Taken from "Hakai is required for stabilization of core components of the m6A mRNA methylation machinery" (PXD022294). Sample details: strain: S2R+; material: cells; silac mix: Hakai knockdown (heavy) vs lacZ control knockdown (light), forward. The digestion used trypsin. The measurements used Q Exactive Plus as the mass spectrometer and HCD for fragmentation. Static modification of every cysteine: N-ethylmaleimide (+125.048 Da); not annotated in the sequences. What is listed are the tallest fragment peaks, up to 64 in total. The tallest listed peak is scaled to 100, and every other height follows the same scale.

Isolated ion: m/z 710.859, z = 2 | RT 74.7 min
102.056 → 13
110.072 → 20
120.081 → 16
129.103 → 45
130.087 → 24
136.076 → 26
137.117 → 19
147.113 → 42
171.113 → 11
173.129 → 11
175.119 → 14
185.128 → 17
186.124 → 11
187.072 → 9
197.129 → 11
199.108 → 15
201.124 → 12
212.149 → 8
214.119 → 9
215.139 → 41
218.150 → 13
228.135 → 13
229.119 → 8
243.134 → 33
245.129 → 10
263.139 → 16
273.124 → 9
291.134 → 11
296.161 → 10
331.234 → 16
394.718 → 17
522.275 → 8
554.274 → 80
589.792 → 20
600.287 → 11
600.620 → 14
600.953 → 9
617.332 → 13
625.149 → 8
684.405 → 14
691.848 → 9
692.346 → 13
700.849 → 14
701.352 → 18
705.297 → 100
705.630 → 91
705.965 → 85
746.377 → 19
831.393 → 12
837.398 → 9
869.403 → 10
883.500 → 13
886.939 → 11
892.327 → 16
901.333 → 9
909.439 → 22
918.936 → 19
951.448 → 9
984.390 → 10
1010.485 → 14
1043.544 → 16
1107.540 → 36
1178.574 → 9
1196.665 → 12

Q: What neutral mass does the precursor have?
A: Applying (m/z − 1.00728) × 2 yields 1419.703 Da.

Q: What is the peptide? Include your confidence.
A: EIAPTYETALM(+15.99)R(+10.01) (very strong)

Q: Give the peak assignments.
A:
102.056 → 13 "a1"
110.072 → 20 "?"
120.081 → 16 "?"
129.103 → 45 "?"
130.087 → 24 "?"
136.076 → 26 "imm Y"
137.117 → 19 "?"
147.113 → 42 "?"
171.113 → 11 "?"
173.129 → 11 "?"
175.119 → 14 "?"
185.128 → 17 "y1"
186.124 → 11 "?"
187.072 → 9 "?"
197.129 → 11 "?"
199.108 → 15 "?"
201.124 → 12 "?"
212.149 → 8 "?"
214.119 → 9 "?"
215.139 → 41 "a2"
218.150 → 13 "?"
228.135 → 13 "?"
229.119 → 8 "?"
243.134 → 33 "b2"
245.129 → 10 "?"
263.139 → 16 "?"
273.124 → 9 "?"
291.134 → 11 "?"
296.161 → 10 "b3-18"
331.234 → 16 "?"
394.718 → 17 "?"
522.275 → 8 "y9-64^2+"
554.274 → 80 "y9^2+"
589.792 → 20 "y10^2+"
600.287 → 11 "?"
600.620 → 14 "?"
600.953 → 9 "?"
617.332 → 13 "y5"
625.149 → 8 "?"
684.405 → 14 "?"
691.848 → 9 "?"
692.346 → 13 "?"
700.849 → 14 "?"
701.352 → 18 "?"
705.297 → 100 "?"
705.630 → 91 "?"
705.965 → 85 "?"
746.377 → 19 "y6"
831.393 → 12 "?"
837.398 → 9 "?"
869.403 → 10 "?"
883.500 → 13 "?"
886.939 → 11 "?"
892.327 → 16 "?"
901.333 → 9 "?"
909.439 → 22 "y7"
918.936 → 19 "?"
951.448 → 9 "?"
984.390 → 10 "?"
1010.485 → 14 "y8"
1043.544 → 16 "y9-64"
1107.540 → 36 "y9"
1178.574 → 9 "y10"
1196.665 → 12 "?"

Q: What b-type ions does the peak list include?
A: b2.

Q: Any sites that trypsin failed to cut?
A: No site was missed.

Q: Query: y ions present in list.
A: y1, y5, y6, y7, y8, y9 and y10.